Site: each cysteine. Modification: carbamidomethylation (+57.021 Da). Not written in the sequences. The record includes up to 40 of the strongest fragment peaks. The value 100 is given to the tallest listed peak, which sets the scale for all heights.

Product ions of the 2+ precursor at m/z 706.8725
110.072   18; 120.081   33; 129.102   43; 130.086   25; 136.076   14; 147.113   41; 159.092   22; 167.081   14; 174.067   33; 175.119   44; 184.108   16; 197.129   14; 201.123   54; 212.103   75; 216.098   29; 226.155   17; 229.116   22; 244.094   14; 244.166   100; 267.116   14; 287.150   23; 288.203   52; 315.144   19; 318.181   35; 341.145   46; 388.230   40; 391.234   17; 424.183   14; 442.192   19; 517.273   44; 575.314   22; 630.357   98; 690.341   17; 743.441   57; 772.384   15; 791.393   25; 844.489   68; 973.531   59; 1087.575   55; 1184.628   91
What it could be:
* VEPNETILEAAAR | firm, 99%
PTMs: none | Formula: C60H101N17O22 | Matched intensity: 57% | Backbone bonds with an ion: 9 of 12 | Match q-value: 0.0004 | Residues whose order the peaks leave open: V1-E2
Interpreted peaks: y1 at 175.119 | internal-PN-CO at 184.108 | a2 at 201.123 | internal-PN at 212.103 | internal-NE-CO at 216.098 | b2 at 229.116 | internal-NE at 244.094 | internal-EPN at 341.145 | y4 at 388.230 | internal-PNET at 442.192 | y5 at 517.273 | y6 at 630.357 | y7 at 743.441 | y8 at 844.489 | y9 at 973.531 | y10 at 1087.575 | y11 at 1184.628

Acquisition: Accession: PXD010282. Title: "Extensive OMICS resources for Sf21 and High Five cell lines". The study's record names Spodoptera frugiperda and Trichoplusia ni. Sample conditions: strain: Sf21; material: cells; extract: tryptic peptides, high pH reversed-phase prefractionated; method: MaxQuant Andromeda peak list, HCD FTMS. Digestion of the proteins employed trypsin. These are deconvoluted peaks, so an ion of higher charge, the precursor included, can appear at its 1+ m/z.